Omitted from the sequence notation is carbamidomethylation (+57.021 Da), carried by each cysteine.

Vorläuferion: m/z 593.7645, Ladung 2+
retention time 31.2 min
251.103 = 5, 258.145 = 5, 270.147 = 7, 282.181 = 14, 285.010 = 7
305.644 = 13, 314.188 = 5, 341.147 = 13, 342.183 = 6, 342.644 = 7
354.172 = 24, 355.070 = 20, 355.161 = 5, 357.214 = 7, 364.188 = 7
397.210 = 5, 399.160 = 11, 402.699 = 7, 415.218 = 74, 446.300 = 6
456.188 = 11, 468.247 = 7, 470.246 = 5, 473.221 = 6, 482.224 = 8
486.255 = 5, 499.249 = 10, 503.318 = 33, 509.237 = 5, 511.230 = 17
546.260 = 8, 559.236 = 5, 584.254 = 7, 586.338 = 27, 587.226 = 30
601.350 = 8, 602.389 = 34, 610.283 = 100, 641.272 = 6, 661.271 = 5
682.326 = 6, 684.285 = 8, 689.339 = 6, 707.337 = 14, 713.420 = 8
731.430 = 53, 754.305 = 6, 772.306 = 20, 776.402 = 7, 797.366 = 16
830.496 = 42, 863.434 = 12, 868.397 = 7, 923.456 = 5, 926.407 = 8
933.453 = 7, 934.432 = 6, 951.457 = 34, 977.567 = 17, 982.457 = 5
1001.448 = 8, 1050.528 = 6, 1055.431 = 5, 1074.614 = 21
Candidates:
- GQPDWGMPLAD (0.99)
Monoisotopic mass: 1185.5125 Da
Error: +1.7 ppm
Bond coverage: 5 of 10
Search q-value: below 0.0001
Species: Myxococcus xanthus
Peak labels:
251.103 = 5 "?", 258.145 = 5 "?", 270.147 = 7 "?", 282.181 = 14 "?", 285.010 = 7 "?"
305.644 = 13 "?", 314.188 = 5 "?", 341.147 = 13 "?", 342.183 = 6 "?", 342.644 = 7 "?"
354.172 = 24 "?", 355.070 = 20 "?", 355.161 = 5 "?", 357.214 = 7 "?", 364.188 = 7 "?"
397.210 = 5 "y4-H2O", 399.160 = 11 "?", 402.699 = 7 "?", 415.218 = 74 "y4", 446.300 = 6 "?"
456.188 = 11 "?", 468.247 = 7 "?", 470.246 = 5 "?", 473.221 = 6 "?", 482.224 = 8 "?"
486.255 = 5 "?", 499.249 = 10 "?", 503.318 = 33 "?", 509.237 = 5 "?", 511.230 = 17 "?"
546.260 = 8 "y5", 559.236 = 5 "?", 584.254 = 7 "b5", 586.338 = 27 "?", 587.226 = 30 "?"
601.350 = 8 "?", 602.389 = 34 "?", 610.283 = 100 "?", 641.272 = 6 "b6", 661.271 = 5 "?"
682.326 = 6 "?", 684.285 = 8 "?", 689.339 = 6 "?", 707.337 = 14 "?", 713.420 = 8 "?"
731.430 = 53 "?", 754.305 = 6 "b7-H2O", 772.306 = 20 "b7", 776.402 = 7 "?", 797.366 = 16 "?"
830.496 = 42 "?", 863.434 = 12 "?", 868.397 = 7 "?", 923.456 = 5 "?", 926.407 = 8 "?"
933.453 = 7 "?", 934.432 = 6 "?", 951.457 = 34 "?", 977.567 = 17 "?", 982.457 = 5 "b9"
1001.448 = 8 "y9", 1050.528 = 6 "?", 1055.431 = 5 "?", 1074.614 = 21 "?"
Probable co-eluting peptide: TPAPDQPPFVEVGSIVK, 3+, precursor 594.32. Ions: 270.147 b3 | 446.300 y4 | 482.224 b5 | 602.389 y6 | 610.283 b6 | 707.337 b7 | 731.430 y7 | 951.457 b9 | 977.567 y9 | 1050.528 b10

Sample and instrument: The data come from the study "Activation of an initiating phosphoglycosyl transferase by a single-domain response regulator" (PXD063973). Sample origin: Myxococcus xanthus DK 1622. Conditions of this sample: strain: DK1622 background; material: cells. The digest was prepared with trypsin. Instrument used: Orbitrap Exploris 480. Fragmentation used: HCD.